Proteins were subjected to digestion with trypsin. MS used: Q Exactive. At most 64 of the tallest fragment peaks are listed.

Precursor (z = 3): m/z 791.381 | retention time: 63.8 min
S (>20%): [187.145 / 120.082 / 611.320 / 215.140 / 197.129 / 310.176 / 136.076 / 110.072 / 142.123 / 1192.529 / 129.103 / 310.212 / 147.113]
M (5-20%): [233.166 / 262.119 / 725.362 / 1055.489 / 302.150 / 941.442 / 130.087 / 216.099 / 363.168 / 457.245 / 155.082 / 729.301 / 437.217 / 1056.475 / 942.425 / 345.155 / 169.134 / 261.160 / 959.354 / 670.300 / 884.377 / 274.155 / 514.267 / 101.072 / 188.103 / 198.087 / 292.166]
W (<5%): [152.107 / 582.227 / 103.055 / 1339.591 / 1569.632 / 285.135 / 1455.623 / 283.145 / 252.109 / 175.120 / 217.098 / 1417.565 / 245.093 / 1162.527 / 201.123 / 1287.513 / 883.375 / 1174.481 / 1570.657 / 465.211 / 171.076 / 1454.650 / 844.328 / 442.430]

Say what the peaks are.
147.113 -> y1 +K; 310.176 -> y2 +Y; 457.245 -> y3 +F; 514.267 -> y4 +G; 611.320 -> y5 +P; 725.362 -> y6 +N; 941.442 -> y8 +SE; 1055.489 -> y9 +N; 1192.529 -> y10 +H; 1339.591 -> y11 +F; 670.300 -> y11++; 1454.650 -> y12 +D; 1569.632 -> y13 +D; 215.140 -> b2 +IT; 129.103 -> y1-H2O; 130.087 -> y1-NH3; 292.166 -> y2-H2O; 197.129 -> b2-H2O; 310.212 -> b3-H2O; 187.145 -> a2; 155.082 -> int. PG; 188.103 -> int. NT-CO; 198.087 -> int. NT-H2O; 216.099 -> int. NT; 233.166 -> int. IF-CO; 252.109 -> int. HN; 261.160 -> int. IF; 262.119 -> int. FN; 285.135 -> int. FH; 302.150 -> int. PGF; 345.155 -> int. FNT-H2O; 363.168 -> int. FNT; 465.211 -> int. PGFY; 110.072 -> imm. H; 120.082 -> imm. F; 136.076 -> imm. Y

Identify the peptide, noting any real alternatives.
{"ITIFNTLDDFHNSENPGFYK": 0.99}

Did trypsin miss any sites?
Zero missed sites.